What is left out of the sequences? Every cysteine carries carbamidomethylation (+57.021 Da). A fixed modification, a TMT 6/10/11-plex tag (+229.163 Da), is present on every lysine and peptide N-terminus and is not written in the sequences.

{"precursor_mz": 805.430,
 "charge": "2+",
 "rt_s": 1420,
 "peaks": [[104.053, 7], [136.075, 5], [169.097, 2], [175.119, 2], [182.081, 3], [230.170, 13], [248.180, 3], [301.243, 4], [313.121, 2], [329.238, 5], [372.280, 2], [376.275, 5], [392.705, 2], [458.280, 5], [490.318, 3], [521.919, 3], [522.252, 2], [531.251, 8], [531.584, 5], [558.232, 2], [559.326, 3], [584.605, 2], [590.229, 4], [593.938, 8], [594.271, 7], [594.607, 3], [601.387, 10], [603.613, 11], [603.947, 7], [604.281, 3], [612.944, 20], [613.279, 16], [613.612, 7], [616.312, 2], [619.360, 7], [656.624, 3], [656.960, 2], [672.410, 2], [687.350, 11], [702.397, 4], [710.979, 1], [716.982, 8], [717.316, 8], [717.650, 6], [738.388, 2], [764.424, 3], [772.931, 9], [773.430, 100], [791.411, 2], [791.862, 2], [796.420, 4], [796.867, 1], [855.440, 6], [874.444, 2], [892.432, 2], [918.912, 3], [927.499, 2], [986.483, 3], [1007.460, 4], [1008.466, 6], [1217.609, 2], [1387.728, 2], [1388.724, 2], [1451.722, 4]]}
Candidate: VETLM(ox)GDENK (prob. 90%)
Monoisotopic mass: 1608.8435 Da
Intensity explained: 41%
Cleavages seen: 8 of 9
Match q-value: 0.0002
Protein: Polyribonucleotide nucleotidyltransferase (pnp, A0ABX6NLN8)
Residues: 372-381
Taxon: Oceanidesulfovibrio marinus
Measured neutral mass: 1608.845 Da
Residues the ladder does not order: G6-D7
Peak annotations:
104.053 → imm(M)
230.170 → whole tag
301.243 → a1
329.238 → b1
376.275 → y1
458.280 → b2
490.318 → y2
559.326 → b3
619.360 → y3
672.410 → b4
773.430 → p-CH4SO^2
791.411 → y5
796.420 → p-H2O^2
874.444 → y6-CH4SO
927.499 → b7-CH4SO

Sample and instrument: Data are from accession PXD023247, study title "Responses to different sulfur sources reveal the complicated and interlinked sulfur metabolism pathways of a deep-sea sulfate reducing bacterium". Sample source (organism): Oceanidesulfovibrio marinus. Sample details: run type: fraction series; strain: CS1; material: cells. Proteolysis was carried out with trypsin. Mass spectrometer Q Exactive Plus, fragmentation HCD.